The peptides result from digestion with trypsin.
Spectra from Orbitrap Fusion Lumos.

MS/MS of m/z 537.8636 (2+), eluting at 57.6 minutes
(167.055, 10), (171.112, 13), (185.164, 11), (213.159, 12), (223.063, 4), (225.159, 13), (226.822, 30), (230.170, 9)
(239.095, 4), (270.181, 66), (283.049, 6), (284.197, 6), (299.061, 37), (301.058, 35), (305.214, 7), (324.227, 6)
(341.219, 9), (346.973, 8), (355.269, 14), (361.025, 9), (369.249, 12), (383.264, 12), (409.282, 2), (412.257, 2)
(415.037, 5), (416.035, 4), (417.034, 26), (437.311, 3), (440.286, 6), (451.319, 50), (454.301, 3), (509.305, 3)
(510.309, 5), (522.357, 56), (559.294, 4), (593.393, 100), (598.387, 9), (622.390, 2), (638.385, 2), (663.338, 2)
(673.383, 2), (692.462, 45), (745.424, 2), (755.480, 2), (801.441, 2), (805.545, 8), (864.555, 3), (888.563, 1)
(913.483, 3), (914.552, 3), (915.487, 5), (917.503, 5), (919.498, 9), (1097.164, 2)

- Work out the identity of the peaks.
  171.112,b2
185.164,int(VL-CO)
213.159,int(VL)
270.181,b3
284.197,int(LVA)
305.214,tag ion
355.269,a4
369.249,int(GVLV)
383.264,b4
451.319,y1
522.357,y2
593.393,y3
692.462,y4
805.545,y5

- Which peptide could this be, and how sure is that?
  IGVLVAAK[TMTpro]
Reliability: very high, 99%

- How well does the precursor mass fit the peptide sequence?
  By calculation the m/z is 537.8639, which means an error of -0.6 ppm.

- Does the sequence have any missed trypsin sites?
  Zero missed sites.